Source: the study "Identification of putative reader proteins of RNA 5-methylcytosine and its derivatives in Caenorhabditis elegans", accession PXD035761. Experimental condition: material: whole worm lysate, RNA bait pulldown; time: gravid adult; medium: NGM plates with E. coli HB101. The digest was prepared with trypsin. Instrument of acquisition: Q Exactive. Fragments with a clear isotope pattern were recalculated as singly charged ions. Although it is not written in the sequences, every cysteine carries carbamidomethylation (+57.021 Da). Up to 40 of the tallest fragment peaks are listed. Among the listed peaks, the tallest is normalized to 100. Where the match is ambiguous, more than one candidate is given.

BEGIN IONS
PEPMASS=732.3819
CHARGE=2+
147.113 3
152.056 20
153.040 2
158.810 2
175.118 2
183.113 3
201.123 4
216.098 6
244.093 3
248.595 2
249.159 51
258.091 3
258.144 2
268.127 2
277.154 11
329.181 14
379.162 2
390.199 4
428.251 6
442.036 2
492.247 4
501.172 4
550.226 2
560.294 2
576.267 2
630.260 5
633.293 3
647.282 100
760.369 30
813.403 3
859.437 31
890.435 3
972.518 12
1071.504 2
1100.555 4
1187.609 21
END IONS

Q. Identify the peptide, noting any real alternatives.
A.
1. YLSGAIVLPCNEK, near certain, 99%

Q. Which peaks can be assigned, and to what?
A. y1 147.113; internal LS-H2O 183.113; internal LS 201.123; internal SGA 216.098; internal NE 244.093; a2 249.159; internal PC 258.091; y2-H2O 258.144; b2 277.154; internal LSGA 329.181; y3 390.199; b5 492.247; internal PCNE 501.172; y4 550.226; y5-NH3 630.260; y5 647.282; y6 760.369; y7 859.437; y8 972.518; y11 1187.609

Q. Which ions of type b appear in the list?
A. b2 and b5.